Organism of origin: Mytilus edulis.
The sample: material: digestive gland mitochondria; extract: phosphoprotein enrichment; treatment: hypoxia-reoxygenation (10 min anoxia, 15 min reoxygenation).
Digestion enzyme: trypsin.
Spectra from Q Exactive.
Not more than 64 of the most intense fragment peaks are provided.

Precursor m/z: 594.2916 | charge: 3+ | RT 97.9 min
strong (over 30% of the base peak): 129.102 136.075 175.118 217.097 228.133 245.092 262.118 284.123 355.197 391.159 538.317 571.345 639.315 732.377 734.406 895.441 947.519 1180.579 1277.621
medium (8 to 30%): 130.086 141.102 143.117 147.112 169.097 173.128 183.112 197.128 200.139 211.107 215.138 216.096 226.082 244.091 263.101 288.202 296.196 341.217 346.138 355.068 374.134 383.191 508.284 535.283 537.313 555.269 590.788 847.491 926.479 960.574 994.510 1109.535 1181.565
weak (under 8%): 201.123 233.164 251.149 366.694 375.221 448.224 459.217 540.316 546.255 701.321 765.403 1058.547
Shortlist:
1) FNEIPADVYHSFSVR [99%]
PTMs: none
Chemical formula: C82H117N21O24
Explained intensity: 58%
Backbone bonds with an ion: 10 of 14
Protein match: TAPT1 (MEDL_67719, A0A8S3VMN2)
Taxon: Mytilus edulis
Neutral mass: 1779.853 Da
Order taken from the database: F1-N2, H10-S11, F12-V14
Assigned peaks: imm Y = 136.075, internal PA-CO = 141.102, internal PA = 169.097, y1 = 175.118, internal NE-CO = 216.096, internal NE-H2O = 226.082, internal NE = 244.091, b2-NH3 = 245.092, b2 = 262.118, internal PAD = 284.123, y6 2+ = 366.694, b3-NH3 = 374.134, internal PADV = 383.191, b3 = 391.159, y7 2+ = 448.224, y4 = 508.284, internal PADVY = 546.255, y9 2+ = 555.269, y10 2+ = 590.788, y11 2+ = 639.315, y6 = 732.377, y7 = 895.441, y8 = 994.510, y9 = 1109.535, y10 = 1180.579, y11 = 1277.621